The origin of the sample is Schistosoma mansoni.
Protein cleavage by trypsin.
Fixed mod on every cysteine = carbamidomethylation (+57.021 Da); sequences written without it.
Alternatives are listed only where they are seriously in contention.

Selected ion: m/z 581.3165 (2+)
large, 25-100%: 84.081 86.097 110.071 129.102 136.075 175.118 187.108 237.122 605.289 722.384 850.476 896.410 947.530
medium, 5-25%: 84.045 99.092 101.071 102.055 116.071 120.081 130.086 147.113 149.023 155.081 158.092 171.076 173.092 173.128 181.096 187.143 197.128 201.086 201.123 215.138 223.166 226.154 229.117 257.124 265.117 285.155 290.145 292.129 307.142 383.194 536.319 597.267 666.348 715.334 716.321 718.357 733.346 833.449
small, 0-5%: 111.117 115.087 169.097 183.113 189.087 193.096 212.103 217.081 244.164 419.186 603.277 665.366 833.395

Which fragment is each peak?
175.118 -> y1 | 536.319 -> y4 | 665.366 -> y5 | 722.384 -> y6 | 850.476 -> y7 | 947.530 -> y8 | 158.092 -> y1-NH3 | 833.449 -> y7-NH3 | 187.108 -> a2 | 84.045 -> imm E-H2O | 84.081 -> imm K-NH3 | 102.055 -> imm E | 136.075 -> imm Y

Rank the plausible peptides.
1. DVPKGEYVVR: very high
Another precursor seems to contribute: TYYQSVEDR (2+, m/z 580.76): 265.117 -> b2 | 290.145 -> y2 | 419.186 -> y3 | 605.289 -> y5 | 733.346 -> y6 | 896.410 -> y7